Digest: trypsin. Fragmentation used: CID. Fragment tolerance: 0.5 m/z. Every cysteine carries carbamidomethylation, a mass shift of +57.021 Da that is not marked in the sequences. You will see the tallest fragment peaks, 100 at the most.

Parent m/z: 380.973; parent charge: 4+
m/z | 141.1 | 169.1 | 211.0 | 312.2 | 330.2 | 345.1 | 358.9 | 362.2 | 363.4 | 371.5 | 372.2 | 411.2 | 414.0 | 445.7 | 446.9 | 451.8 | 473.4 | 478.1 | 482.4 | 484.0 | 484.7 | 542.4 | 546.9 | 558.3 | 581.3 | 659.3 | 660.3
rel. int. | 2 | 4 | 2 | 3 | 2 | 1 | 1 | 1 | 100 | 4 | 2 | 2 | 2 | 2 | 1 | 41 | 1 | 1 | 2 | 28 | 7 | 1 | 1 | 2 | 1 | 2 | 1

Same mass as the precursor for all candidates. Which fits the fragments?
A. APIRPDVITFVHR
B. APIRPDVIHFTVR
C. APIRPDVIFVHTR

Best fit: A

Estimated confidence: 99%
Explained peaks:
169.1  b2
312.2  y2
414.0  y10(3+)
451.8  y11(3+)
484.0  y12(3+)
659.3  y5
660.3  y5 M+1